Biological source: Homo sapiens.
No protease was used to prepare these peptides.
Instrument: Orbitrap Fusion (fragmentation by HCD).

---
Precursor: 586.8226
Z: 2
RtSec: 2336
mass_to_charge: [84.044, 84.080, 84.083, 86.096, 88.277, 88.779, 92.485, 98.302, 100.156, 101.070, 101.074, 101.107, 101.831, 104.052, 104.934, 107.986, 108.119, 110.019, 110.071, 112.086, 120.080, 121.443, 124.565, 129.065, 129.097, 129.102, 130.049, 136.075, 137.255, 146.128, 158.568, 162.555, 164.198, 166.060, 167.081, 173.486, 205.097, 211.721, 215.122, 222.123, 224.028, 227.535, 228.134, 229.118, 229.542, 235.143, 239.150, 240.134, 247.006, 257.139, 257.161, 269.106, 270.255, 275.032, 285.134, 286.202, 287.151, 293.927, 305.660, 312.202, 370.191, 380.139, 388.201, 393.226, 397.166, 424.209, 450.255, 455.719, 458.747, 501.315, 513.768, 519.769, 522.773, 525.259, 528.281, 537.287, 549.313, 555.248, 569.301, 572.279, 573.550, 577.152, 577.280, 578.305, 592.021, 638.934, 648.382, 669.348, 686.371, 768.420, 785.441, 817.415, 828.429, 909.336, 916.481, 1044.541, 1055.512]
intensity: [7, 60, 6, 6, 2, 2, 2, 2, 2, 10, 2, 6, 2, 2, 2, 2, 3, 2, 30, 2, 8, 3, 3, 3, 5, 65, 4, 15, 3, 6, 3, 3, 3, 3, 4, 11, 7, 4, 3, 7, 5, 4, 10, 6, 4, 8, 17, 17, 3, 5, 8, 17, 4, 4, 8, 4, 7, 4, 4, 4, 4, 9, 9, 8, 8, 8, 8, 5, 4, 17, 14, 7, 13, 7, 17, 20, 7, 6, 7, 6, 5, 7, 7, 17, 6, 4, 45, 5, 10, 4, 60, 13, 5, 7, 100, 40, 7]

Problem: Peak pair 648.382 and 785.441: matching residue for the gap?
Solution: The gap amounts to 137.059; the matching residue is histidine (H) at residue mass 137.059.

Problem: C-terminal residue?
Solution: That is valine (V).

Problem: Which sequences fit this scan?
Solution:
- KQMHFRVQV	0.99

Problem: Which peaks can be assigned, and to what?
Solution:
501.315  y4
648.382  y5
785.441  y6
393.226  y6(2+)
916.481  y7
458.747  y7(2+)
1044.541  y8
522.773  y8(2+)
257.161  b2
388.201  b3
525.259  b4
828.429  b6
528.281  b8(2+)
228.134  y2-H2O
229.118  y2-NH3
768.420  y6-NH3
239.150  b2-H2O
240.134  b2-NH3
370.191  b3-H2O
519.769  b8-NH3(2+)
101.107  a1
578.305  precursor-NH3(2+)
257.139  internal HF-CO
269.106  internal MH
285.134  internal HF
397.166  internal QMH
572.279  internal MHFR
84.044  Q-NH3 immonium
84.080  K-NH3 immonium
101.070  Q immonium
104.052  M immonium
110.071  H immonium
112.086  R-NH3 immonium
120.080  F immonium

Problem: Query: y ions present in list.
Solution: y4, y5, y6, y7 and y8.